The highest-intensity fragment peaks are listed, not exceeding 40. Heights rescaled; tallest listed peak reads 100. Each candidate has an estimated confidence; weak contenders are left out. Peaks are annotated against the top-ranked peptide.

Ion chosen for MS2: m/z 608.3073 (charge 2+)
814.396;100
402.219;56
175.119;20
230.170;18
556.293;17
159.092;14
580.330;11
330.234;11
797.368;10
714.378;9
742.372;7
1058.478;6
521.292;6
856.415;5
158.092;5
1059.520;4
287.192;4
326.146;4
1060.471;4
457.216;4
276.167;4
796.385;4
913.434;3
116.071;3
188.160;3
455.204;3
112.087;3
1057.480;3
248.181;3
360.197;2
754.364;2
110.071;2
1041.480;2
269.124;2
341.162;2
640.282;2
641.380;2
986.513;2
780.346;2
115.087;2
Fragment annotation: 175.119 y_1 +R, 360.197 y_3 +GQ, 814.396 y_7, 287.192 b_1 +(tmt)-G, 402.219 b_2 +D, 556.293 b_4 +PG, 742.372 b_5 +W, 856.415 b_6 +N, 913.434 b_7 +G, 158.092 y_1-17, 457.216 y_4-17, 797.368 y_7-17, 714.378 a_5, 341.162 internal-PGW, 455.204 internal-PGWN, 640.282 internal-PGWNGQ, 112.087 Imm-R-17, 159.092 Imm-W, 230.170 whole tag
Putative IDs:
- (tmt)-GDPGWNGQR - secure, 99%
Modifications: a TMT 6/10/11-plex tag on the N-terminus | Chemical formula: C49[13C]4H79N16[15N]O16 | Mass error: +0.4 ppm | Matched intensity: 77% | Cleavages seen: 7 of 8 | Protein: Calcium homeostasis endoplasmic reticulum protein (CHERP, Q8IWX8) | Location: 468-476 | Measured neutral mass: 1214.600 Da | Order not shown by the fragments: P3-G4

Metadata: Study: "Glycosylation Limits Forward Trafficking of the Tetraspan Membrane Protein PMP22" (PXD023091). The analysed material came from Homo sapiens. The study asks how N-glycosylation and ER quality control factors limit plasma membrane trafficking of PMP22 and its Charcot-Marie-Tooth disease variants. Myc-tagged wild type, glycosylation-deficient N41Q and unstable L16P PMP22 were expressed in HEK293 cells and co-immunoprecipitated with anti-myc beads; interacting proteins were quantified by TMT 6-plex against mock (untagged) controls. Sample details: strain: HEK293; material: cell lysate; treatment: anti-myc co-immunoprecipitation (PMP22 bait); extract: anti-myc immunoprecipitate; method: TMT 6-plex, MudPIT LC-MS/MS. For digestion, trypsin was used. Ion dissociation was performed by HCD.